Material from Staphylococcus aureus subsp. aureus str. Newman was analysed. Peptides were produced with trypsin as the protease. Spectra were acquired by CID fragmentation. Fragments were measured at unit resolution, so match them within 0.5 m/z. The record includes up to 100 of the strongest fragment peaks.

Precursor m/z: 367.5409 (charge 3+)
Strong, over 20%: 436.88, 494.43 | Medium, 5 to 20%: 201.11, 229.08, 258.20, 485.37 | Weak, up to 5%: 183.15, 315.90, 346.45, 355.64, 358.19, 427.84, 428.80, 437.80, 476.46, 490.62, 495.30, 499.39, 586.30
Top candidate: LDELDALRR (0.99)
Modified residues: none; Monoisotopic mass: 1099.5986 Da; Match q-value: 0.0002; Protein: 5-methyltetrahydropteroyltriglutamate--homocysteine methyltransferase (metE, A6QE38); Location: 348-356; Observed mass: 1099.601 Da; Order taken from the database: E3-L4, A6-R9
Ions assigned: {"201.11": "a2", "229.08": "b2", "258.20": "y4++", "315.90": "y5++", "427.84": "y7-H2O++", "436.88": "y7++", "485.37": "y8-H2O++", "494.43": "y8++", "586.30": "b5"}